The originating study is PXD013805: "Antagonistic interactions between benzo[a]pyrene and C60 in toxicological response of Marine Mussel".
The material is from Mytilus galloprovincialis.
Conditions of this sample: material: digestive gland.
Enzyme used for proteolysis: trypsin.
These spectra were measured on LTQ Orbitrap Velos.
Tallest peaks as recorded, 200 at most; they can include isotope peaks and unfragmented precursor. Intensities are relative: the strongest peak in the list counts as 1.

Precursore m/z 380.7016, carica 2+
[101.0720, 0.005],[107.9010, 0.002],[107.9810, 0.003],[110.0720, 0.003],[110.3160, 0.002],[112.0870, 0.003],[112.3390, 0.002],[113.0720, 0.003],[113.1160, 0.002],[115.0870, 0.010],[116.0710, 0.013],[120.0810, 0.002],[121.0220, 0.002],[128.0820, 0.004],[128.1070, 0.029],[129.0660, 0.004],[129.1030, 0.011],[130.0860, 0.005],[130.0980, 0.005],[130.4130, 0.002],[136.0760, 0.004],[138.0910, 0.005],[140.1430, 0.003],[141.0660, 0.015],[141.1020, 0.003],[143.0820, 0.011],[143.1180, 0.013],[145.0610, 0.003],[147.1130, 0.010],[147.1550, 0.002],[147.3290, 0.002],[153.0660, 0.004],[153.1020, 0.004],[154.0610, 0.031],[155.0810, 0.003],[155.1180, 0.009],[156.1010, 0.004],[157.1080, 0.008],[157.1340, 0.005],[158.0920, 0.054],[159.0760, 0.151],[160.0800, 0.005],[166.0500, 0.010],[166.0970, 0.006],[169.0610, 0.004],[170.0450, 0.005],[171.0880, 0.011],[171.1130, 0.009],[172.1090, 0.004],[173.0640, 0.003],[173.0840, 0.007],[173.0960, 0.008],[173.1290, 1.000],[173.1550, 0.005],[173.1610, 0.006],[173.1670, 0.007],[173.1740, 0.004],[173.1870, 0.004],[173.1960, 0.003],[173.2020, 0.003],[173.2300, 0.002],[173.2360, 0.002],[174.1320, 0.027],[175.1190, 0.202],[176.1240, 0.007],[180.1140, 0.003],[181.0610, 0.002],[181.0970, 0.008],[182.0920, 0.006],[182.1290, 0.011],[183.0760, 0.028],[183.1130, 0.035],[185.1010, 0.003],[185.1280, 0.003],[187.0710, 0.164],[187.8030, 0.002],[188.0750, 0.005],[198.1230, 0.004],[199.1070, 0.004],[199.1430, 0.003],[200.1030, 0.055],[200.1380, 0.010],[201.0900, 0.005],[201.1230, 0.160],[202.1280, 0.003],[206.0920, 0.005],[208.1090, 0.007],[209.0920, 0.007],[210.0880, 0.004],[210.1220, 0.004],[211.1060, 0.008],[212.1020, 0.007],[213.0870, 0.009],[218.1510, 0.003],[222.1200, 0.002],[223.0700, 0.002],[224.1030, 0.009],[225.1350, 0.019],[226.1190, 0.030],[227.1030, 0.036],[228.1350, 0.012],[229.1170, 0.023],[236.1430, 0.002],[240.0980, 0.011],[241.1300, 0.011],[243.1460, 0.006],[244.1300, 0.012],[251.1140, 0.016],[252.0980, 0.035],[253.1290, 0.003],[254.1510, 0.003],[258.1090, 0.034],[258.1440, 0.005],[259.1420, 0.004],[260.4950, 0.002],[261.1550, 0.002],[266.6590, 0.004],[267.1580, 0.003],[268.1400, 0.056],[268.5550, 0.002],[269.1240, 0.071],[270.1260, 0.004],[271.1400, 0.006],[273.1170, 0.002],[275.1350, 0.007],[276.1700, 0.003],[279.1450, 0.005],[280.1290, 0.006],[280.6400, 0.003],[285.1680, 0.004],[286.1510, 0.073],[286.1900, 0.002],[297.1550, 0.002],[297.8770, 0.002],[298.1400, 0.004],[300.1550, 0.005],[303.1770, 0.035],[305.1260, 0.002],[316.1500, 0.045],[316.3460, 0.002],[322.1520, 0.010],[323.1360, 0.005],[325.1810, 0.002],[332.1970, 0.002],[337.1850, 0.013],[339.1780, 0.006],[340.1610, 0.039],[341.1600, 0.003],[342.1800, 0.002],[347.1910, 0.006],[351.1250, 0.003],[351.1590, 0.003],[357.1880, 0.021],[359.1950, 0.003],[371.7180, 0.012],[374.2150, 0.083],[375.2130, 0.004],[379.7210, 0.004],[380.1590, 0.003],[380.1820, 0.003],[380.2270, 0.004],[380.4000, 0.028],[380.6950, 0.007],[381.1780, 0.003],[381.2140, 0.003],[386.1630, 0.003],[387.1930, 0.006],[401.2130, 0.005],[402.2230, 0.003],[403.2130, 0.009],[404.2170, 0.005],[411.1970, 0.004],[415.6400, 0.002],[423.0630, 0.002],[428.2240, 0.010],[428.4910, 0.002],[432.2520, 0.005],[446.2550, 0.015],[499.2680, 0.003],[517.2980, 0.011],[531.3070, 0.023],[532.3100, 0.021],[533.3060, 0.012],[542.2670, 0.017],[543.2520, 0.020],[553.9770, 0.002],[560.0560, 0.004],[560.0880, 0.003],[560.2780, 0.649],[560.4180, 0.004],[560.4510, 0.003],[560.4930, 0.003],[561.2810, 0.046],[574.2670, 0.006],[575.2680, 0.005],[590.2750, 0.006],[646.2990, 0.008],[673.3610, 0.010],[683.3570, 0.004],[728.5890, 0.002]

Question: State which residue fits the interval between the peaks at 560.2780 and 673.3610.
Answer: A residue mass of 113.0841, that of leucine or isoleucine (L/I), matches the observed gap of 113.0830.

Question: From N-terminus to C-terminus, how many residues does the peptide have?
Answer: A total of 7 residues.

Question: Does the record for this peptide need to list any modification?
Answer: Modifications to report: none.

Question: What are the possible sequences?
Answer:
  SLDAAQR (confident, 98%)

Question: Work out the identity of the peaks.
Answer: a2 at 173.1290 | y5 at 560.2780 | y1 at 175.1190 | internal-DA at 187.0710 | b2 at 201.1230 | internal-DA-CO at 159.0760 | y3 at 374.2150 | y2-NH3 at 286.1510 | internal-AQ at 200.1030 | y1-NH3 at 158.0920 | b3 at 316.1500 | b2-H2O at 183.1130 | y2 at 303.1770 | internal-DAA at 258.1090 | internal-LD at 229.1170 | y3-NH3 at 357.1880 | y5-NH3 at 543.2520 | y5-H2O at 542.2670 | y6^2 at 337.1850 | internal-AA at 143.0820 | y4-NH3 at 428.2240 | internal-AA-CO at 115.0870 | y6 at 673.3610 | y1-H2O at 157.1080 | y1 13C at 176.1240 | internal-AAQ at 271.1400 | immonium Q at 101.0720 | internal-DA-CO 13C at 160.0800 | internal-DA 13C at 188.0750 | internal-LDA at 300.1550 | b3-H2O at 298.1400 | internal-AQ-CO at 172.1090 | y2-H2O at 285.1680 | y5^2 at 280.6400 | immonium R-NH3 at 112.0870 | b2 13C at 202.1280

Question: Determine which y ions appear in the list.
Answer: y1, y2, y3, y5 and y6.

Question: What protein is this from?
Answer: RIIa domain-containing protein (MGAL_10B092381B, A0A8B6BE54), residues 184 to 190 (other genes whose proteins hold it: 1).

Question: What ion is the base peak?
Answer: m/z 173.1290 = a2; the first 2 residues (SL), charge 1+, minus CO.

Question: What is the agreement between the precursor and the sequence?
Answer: Expected m/z 380.7010; deviation +1.5 ppm.